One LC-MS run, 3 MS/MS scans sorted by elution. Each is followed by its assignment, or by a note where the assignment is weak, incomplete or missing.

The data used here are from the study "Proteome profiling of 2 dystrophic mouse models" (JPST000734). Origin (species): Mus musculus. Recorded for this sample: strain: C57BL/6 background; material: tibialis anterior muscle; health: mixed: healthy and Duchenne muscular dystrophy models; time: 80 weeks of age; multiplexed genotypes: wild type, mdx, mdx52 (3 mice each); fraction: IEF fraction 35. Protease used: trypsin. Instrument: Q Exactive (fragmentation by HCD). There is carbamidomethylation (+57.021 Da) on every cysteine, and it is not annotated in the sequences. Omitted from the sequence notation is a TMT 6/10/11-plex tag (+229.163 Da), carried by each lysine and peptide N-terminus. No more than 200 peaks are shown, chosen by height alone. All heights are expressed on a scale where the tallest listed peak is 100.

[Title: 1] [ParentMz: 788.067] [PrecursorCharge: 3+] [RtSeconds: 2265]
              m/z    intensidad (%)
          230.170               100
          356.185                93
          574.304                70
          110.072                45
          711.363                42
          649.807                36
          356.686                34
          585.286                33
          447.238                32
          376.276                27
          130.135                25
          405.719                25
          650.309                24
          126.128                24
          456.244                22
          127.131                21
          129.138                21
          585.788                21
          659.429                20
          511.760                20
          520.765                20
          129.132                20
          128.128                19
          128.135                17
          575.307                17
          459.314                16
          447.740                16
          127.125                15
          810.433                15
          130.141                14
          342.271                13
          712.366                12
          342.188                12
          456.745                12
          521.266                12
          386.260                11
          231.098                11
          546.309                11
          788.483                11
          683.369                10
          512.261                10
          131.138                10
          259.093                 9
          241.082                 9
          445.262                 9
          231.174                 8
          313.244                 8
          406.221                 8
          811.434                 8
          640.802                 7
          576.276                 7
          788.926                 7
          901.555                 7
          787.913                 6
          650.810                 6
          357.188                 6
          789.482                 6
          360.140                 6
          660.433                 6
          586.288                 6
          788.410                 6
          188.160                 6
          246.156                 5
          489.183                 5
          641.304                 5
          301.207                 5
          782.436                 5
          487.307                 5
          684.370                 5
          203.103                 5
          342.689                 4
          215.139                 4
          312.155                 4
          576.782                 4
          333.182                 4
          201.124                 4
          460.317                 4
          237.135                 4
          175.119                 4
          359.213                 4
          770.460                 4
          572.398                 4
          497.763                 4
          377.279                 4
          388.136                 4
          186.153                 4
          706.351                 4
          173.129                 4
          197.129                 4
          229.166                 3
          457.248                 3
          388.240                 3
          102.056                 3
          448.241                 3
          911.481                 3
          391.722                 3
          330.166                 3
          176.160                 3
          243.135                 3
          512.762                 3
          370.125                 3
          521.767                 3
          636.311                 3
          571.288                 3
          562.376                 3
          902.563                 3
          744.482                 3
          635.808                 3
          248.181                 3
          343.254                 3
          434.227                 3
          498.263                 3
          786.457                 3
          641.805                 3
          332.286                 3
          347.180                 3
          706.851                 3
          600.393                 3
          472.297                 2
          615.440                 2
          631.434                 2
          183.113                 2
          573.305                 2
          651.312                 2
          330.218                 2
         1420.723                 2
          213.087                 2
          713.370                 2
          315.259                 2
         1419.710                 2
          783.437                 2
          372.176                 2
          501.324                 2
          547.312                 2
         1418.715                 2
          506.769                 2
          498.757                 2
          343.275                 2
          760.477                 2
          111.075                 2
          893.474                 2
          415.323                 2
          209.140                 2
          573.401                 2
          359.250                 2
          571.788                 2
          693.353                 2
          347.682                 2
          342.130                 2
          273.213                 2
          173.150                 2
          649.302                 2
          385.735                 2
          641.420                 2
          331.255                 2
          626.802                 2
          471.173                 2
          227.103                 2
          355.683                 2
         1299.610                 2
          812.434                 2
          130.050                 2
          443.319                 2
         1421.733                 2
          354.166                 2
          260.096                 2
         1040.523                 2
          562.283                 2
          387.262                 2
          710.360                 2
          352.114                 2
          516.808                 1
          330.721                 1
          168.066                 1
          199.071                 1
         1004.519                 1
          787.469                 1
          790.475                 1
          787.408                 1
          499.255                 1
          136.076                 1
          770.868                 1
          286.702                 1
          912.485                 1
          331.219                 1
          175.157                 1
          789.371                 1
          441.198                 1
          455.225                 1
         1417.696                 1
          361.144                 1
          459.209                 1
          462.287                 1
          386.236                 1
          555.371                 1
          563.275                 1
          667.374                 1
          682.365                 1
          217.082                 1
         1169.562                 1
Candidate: ASGEHVTEEEIESLMKD (prob. 99%)
Protein match: Troponin C, skeletal muscle (Tnnc2, P20801)
Peptide ends: one end was not made by the enzyme
Fragment ions:
102.056 → Imm-E
110.072 → Imm-H
111.075 → Imm-H isotope
126.128 → reporter ion
127.125 → reporter ion
127.131 → reporter ion
128.128 → reporter ion
128.135 → reporter ion
129.132 → reporter ion
129.138 → reporter ion
130.135 → reporter ion
130.141 → reporter ion
131.138 → reporter ion
173.129 → internal VT-CO
183.113 → internal VT-H2O
199.071 → internal ES-H2O
201.124 → internal VT
203.103 → internal TE-CO
209.140 → internal HV-CO
213.087 → internal TE-H2O
215.139 → internal EI-CO
217.082 → internal ES
230.170 → cleaved tag
231.098 → internal TE
231.174 → cleaved tag isotope
237.135 → internal HV
241.082 → internal EE-H2O
243.135 → internal EI
246.156 → y2++
259.093 → internal EE
260.096 → internal EE isotope
273.213 → a1
301.207 → b1
312.155 → internal VTE-H2O
330.166 → internal VTE
342.130 → internal TEE-H2O
347.180 → b5-H2O++
347.682 → b5-H2O++ isotope
354.166 → internal EEI-H2O
356.185 → b5++
356.686 → b5++ isotope
357.188 → b5++ 2nd isotope
359.213 → y4-H2O++
360.140 → internal TEE
361.144 → internal TEE isotope
370.125 → internal EEE-H2O
372.176 → internal EEI
388.136 → internal EEE
388.240 → b2
405.719 → b6++
406.221 → b6++ isotope
445.262 → b3
447.238 → b7-H2O++
447.740 → b7-H2O++ isotope
448.241 → b7-H2O++ 2nd isotope
456.244 → b7++
456.745 → b7++ isotope
457.248 → b7++ 2nd isotope
459.209 → internal VTEE
489.183 → internal TEEE
511.760 → b8-H2O++
512.261 → b8-H2O++ isotope
512.762 → b8-H2O++ 2nd isotope
520.765 → b8++
521.266 → b8++ isotope
521.767 → b8++ 2nd isotope
546.309 → a4
547.312 → a4 isotope
574.304 → b4
575.307 → b4 isotope
576.276 → b9-H2O++
576.782 → b9-H2O++ isotope
585.286 → b9++
585.788 → b9++ isotope
586.288 → b9++ 2nd isotope
640.802 → b10-H2O++
641.304 → b10-H2O++ isotope
641.805 → b10-H2O++ 2nd isotope
649.807 → b10++
650.309 → b10++ isotope
650.810 → b10++ 2nd isotope
651.312 → b10++ 3rd isotope
683.369 → a5
684.370 → a5 isotope
693.353 → b5-H2O
706.351 → b11++
706.851 → b11++ isotope
711.363 → b5
712.366 → b5 isotope
713.370 → b5 2nd isotope
770.868 → b12++
782.436 → a6
783.437 → a6 isotope
810.433 → b6
811.434 → b6 isotope
812.434 → b6 2nd isotope
893.474 → b7-H2O
911.481 → b7
912.485 → b7 isotope
1040.523 → b8
1169.562 → b9

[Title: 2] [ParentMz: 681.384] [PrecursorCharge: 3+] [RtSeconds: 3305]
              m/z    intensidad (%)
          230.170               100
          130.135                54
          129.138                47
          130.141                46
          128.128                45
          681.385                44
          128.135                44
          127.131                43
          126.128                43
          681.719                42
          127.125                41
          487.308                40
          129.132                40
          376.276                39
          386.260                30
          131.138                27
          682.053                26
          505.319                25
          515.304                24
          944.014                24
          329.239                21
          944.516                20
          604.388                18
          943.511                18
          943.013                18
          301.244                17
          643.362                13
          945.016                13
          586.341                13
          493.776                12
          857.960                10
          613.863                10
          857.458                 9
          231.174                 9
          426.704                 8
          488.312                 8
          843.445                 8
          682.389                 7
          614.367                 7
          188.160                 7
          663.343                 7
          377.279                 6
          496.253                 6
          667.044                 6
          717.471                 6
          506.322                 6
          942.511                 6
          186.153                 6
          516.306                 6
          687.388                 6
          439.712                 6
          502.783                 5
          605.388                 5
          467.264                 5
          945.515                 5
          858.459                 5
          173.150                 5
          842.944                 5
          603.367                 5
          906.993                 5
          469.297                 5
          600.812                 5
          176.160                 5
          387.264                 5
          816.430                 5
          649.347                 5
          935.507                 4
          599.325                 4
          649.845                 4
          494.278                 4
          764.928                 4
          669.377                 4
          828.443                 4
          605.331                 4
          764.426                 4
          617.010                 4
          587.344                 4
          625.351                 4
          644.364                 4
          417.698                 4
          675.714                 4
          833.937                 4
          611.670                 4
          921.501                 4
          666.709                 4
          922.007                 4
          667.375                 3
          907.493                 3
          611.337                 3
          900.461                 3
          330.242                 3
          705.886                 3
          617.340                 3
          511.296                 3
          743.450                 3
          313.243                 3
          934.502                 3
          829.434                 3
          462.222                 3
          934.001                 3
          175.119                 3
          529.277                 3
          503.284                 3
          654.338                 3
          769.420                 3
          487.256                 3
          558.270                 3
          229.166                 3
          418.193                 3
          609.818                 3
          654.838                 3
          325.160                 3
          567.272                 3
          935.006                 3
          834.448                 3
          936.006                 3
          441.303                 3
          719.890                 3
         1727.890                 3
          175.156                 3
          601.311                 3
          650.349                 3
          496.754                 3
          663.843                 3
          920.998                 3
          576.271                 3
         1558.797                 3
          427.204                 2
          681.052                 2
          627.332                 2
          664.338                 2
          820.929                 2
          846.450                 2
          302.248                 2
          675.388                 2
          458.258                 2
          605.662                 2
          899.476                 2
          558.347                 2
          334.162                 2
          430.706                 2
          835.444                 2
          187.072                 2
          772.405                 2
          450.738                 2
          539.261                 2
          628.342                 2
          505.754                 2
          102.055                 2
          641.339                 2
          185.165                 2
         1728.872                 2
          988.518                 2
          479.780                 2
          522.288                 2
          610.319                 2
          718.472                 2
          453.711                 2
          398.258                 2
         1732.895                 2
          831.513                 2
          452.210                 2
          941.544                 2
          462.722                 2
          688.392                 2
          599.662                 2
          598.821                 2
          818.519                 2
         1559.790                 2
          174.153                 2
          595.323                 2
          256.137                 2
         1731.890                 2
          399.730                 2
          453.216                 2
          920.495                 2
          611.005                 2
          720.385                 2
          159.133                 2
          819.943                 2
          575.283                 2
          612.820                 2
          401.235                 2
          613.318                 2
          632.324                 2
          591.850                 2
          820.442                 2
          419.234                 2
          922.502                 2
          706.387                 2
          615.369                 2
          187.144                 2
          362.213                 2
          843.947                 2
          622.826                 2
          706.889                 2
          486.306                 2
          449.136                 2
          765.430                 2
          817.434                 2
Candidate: unassigned

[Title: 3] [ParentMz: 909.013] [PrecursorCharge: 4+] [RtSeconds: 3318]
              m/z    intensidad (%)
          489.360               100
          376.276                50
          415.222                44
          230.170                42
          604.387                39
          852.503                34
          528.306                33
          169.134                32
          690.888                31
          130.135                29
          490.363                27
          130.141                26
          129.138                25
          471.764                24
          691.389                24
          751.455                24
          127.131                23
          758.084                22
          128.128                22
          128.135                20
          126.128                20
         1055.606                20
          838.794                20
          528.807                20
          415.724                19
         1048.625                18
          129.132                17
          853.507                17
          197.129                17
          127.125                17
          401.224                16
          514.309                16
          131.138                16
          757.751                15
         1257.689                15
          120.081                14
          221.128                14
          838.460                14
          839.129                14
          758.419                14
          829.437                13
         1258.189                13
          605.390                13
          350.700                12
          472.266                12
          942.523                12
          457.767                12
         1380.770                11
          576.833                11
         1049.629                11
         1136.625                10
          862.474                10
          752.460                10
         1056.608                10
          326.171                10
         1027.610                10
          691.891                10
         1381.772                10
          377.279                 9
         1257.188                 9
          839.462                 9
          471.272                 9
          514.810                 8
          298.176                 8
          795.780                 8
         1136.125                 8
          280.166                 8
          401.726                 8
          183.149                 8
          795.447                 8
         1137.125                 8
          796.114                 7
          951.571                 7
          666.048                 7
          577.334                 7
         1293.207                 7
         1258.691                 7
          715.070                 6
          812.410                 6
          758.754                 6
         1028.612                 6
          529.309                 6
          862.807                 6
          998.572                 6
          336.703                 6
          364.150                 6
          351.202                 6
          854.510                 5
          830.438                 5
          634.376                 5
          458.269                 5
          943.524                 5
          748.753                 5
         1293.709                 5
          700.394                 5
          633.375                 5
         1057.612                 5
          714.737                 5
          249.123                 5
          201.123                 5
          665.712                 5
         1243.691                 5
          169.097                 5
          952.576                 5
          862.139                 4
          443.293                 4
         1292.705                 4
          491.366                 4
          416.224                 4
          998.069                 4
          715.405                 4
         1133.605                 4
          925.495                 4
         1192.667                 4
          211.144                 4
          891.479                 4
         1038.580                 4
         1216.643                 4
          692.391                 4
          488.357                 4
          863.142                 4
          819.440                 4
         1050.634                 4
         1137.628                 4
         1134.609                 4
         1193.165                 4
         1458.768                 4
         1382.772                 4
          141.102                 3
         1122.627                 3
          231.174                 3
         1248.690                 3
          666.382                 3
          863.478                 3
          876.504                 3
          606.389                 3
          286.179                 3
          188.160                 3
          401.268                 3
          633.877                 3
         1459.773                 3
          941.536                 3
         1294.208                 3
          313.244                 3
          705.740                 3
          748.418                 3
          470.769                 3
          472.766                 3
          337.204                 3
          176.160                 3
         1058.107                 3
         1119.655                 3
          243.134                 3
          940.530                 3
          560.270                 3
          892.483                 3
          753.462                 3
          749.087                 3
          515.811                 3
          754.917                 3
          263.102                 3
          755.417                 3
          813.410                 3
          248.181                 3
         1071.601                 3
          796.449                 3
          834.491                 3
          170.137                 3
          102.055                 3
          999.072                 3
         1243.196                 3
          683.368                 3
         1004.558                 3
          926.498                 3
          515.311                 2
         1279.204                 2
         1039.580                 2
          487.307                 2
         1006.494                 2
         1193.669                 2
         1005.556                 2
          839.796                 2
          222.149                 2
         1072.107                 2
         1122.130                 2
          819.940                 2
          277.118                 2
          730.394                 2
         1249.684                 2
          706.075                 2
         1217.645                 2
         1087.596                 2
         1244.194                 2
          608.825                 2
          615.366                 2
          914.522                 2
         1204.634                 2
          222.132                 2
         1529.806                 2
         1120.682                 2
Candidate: GRQEEILPLDQEKFELEAPVTFDLK selected as M+1 (prob. 99%)
Protein match: Isoform 3 of Titin (Ttn, A2ASS6-3)
Fragment ions:
102.055 → Imm-E
120.081 → Imm-F
126.128 → reporter ion
127.125 → reporter ion
127.131 → reporter ion
128.128 → reporter ion
128.135 → reporter ion
129.132 → reporter ion
129.138 → reporter ion
130.135 → reporter ion
130.141 → reporter ion
131.138 → reporter ion
141.102 → internal AP-CO
169.097 → internal AP
169.134 → internal PV-CO
170.137 → internal PV-CO isotope
183.149 → internal LP-CO
197.129 → internal PV
201.123 → internal VT
211.144 → internal LP
221.128 → internal TF-CO
222.132 → internal TF-CO isotope
222.149 → b2++
230.170 → cleaved tag
231.174 → cleaved tag isotope
243.134 → internal EI
249.123 → internal TF
263.102 → internal FD
277.118 → internal FE
280.166 → internal PVT-H2O
286.179 → b3++
298.176 → internal PVT
326.171 → internal PLD
350.700 → b4++
351.202 → b4++ isotope
364.150 → internal TFD
376.276 → y1
377.279 → y1 isotope
415.222 → b5++
415.724 → b5++ isotope
416.224 → b5++ 2nd isotope
443.293 → b2
471.764 → b6++
472.266 → b6++ isotope
472.766 → b6++ 2nd isotope
487.307 → internal EK
489.360 → y2
490.363 → y2 isotope
491.366 → y2 2nd isotope
528.306 → b7++
528.807 → b7++ isotope
529.309 → b7++ 2nd isotope
560.270 → internal PVTFD
576.833 → b8++
577.334 → b8++ isotope
604.387 → y3
605.390 → y3 isotope
606.389 → y3 2nd isotope
615.366 → internal QEK
633.375 → b9++
633.877 → b9++ isotope
634.376 → internal EKF
665.712 → b13+++
666.048 → b13+++ isotope
666.382 → b13+++ 2nd isotope
683.368 → b4-NH3
690.888 → b10++
691.389 → b10++ isotope
691.891 → b10++ 2nd isotope
692.391 → b10++ 3rd isotope
700.394 → b4
714.737 → b14+++
715.070 → b14+++ isotope
715.405 → b14+++ 2nd isotope
730.394 → internal DQEK
751.455 → y4
752.460 → y4 isotope
753.462 → y4 2nd isotope
754.917 → b11++
755.417 → b11++ isotope
757.751 → b15+++
758.084 → b15+++ isotope
758.419 → b15+++ 2nd isotope
758.754 → b15+++ 3rd isotope
795.447 → b16+++
795.780 → b16+++ isotope
796.114 → b16+++ 2nd isotope
796.449 → b16+++ 3rd isotope
812.410 → b5-NH3
813.410 → b5-NH3 isotope
819.440 → b12++
819.940 → b12++ isotope
829.437 → b5
830.438 → b5 isotope
834.491 → y5-H2O
838.460 → b17+++
838.794 → b17+++ isotope
839.129 → b17+++ 2nd isotope
839.462 → b17+++ 3rd isotope
852.503 → y5
853.507 → y5 isotope
854.510 → y5 2nd isotope
862.139 → b18+++
862.474 → b18+++ isotope
862.807 → b18+++ 2nd isotope
863.142 → b18+++ 3rd isotope
914.522 → a6
925.495 → b6-NH3
926.498 → b6-NH3 isotope
940.530 → internal PLDQEK
941.536 → internal PLDQEK isotope
942.523 → b6
943.524 → b6 isotope
951.571 → y6
952.576 → y6 isotope
998.069 → b13++
998.572 → b13++ isotope
999.072 → b13++ 2nd isotope
1027.610 → a7
1028.612 → a7 isotope
1038.580 → b7-NH3
1039.580 → b7-NH3 isotope
1048.625 → y7
1049.629 → y7 isotope
1050.634 → y7 2nd isotope
1055.606 → b7
1056.608 → b7 isotope
1057.612 → b7 2nd isotope
1071.601 → b14++
1072.107 → b14++ isotope
1119.655 → y8
1136.125 → b15++
1136.625 → b15++ isotope
1137.125 → b15++ 2nd isotope
1137.628 → b15++ 3rd isotope
1192.667 → b16++
1193.165 → b16++ isotope
1193.669 → b16++ 2nd isotope
1257.188 → b17++
1257.689 → b17++ isotope
1258.189 → b17++ 2nd isotope
1258.691 → b17++ 3rd isotope
1292.705 → b18++
1293.207 → b18++ isotope
1293.709 → b18++ 2nd isotope
1294.208 → b18++ 3rd isotope
1380.770 → b10
1381.772 → b10 isotope
1382.772 → b10 2nd isotope